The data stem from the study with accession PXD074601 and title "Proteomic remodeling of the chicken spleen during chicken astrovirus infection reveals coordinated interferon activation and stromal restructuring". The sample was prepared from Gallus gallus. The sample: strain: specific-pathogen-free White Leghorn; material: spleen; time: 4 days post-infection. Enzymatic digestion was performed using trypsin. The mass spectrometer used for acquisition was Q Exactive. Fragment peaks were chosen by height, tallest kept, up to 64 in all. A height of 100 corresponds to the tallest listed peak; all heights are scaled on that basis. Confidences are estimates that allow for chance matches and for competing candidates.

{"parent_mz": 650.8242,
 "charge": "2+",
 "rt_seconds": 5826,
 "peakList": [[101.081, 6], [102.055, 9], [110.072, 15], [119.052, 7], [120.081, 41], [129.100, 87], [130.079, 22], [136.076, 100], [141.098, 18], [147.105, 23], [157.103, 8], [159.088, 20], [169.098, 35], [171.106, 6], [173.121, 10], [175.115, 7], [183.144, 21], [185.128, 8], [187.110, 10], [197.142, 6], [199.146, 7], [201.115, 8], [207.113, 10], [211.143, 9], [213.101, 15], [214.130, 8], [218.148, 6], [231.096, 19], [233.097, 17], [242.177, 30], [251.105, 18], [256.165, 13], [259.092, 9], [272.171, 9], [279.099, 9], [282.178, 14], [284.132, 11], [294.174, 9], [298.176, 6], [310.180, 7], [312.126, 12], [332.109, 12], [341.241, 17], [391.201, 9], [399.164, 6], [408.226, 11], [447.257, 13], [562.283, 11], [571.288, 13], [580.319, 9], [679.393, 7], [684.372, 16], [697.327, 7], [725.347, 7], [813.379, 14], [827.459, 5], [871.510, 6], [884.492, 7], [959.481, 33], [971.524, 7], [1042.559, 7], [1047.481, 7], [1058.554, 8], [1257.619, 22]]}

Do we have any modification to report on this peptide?
None.

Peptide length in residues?
11 residues in total.

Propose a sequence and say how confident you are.
EEASSILYNFK
Estimated probability: 99%
Also possible: -

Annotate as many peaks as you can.
102.055: a1
120.081: imm F
136.076: imm Y
231.096: a2
259.092: b2
391.201: y3-NH3
408.226: y3
571.288: y4
684.372: y5
884.492: y7
971.524: y8
1042.559: y9